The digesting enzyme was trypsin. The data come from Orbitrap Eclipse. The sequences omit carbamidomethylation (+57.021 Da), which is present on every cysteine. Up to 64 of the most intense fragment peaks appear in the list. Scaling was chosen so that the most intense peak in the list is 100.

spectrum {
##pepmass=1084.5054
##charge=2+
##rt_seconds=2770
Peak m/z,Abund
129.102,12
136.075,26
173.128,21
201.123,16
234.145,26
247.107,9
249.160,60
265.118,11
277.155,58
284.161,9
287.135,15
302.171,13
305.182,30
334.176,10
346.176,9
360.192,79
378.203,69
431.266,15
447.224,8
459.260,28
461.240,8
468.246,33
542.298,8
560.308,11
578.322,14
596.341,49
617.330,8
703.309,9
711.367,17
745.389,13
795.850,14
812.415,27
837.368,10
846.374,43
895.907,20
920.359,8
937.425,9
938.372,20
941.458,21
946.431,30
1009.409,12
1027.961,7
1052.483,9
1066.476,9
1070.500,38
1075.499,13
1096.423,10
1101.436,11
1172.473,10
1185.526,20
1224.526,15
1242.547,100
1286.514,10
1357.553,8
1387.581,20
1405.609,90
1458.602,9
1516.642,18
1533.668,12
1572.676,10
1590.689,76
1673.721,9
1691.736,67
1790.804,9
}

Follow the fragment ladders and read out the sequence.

The precursor's neutral mass is 2166.996 Da, given m/z 1084.5054 and charge 2+.

Take water plus a proton (19.018) as the start and read the y series from the C-terminus:
y2 234.145: +215.127 = a mass that would fit K + S
y3 305.182: +71.037 = A
y4 468.246: +163.064 = Y
y5 596.341: +128.095 = K
y6 711.367: +115.026 = D
y7 812.415: +101.048 = T
y8 941.458: +129.043 = E
y9 1070.500: +129.042 = E
y10 1185.526: +115.026 = D
y11 1242.547: +57.021 = G
y12 1405.609: +163.062 = Y
y13 1533.668: +128.059 = Q
y14 1590.689: +57.021 = G
y15 1691.736: +101.047 = T
y16 1790.804: +99.068 = V
From the last y ion to the whole peptide (MH+): 377.20 = a gap that this step does not resolve

b series (read from the N-terminus; start 1.007, a proton):
b2 277.155: +276.148 = a mass that would fit L/I + Y
b3 378.203: +101.048 = T
b5 578.322: +200.119 = a mass that would fit L/I + S, or T + V
b(n) 1572.676: +994.354 = a gap that this step does not resolve

Putting the steps together: <gap 276.148>TVTGQYGDEETDKYA<gap 215.127>. This is not a full sequence.

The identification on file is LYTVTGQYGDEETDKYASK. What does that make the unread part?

- LY: calculated 276.147, observed 276.148
- SK: calculated 215.127, observed 215.127
Its calculated mass is 2166.996 Da, and the precursor gives 2166.996.

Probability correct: 99%
Ion assignments: y2 +SK (234.145), y3 +A (305.182), y4 +Y (468.246), y5 +K (596.341), y6 +D (711.367), y7 +T (812.415), y8 +E (941.458), y9 +E (1070.500), y10 +D (1185.526), y11 +G (1242.547), y12 +Y (1405.609), y12^2 (703.309), y13 +Q (1533.668), y14 +G (1590.689), y14^2 (795.850), y15 +T (1691.736), y15^2 (846.374), y16 +V (1790.804), y16^2 (895.907), y17^2 +T (946.431), y18^2 +Y (1027.961), b2 +LY (277.155), b3 +T (378.203), b5 +VT (578.322), b14 (1572.676), y1-H2O (129.102), y9-H2O (1052.483), y13-NH3 (1516.642), y15-H2O (1673.721), y15-H2O^2 (837.368), y17-H2O^2 (937.425), b3-H2O (360.192), b4-H2O (459.260), b5-H2O (560.308), b6-H2O (617.330), b7-H2O (745.389), a2 (249.160), parent-H2O^2 (1075.499), TV-CO internal (173.128), TV internal (201.123), YT-H2O internal (247.107), YT internal (265.118), TVT-H2O internal (284.161), TGQ internal (287.135), TVT internal (302.171), imm Y (136.075)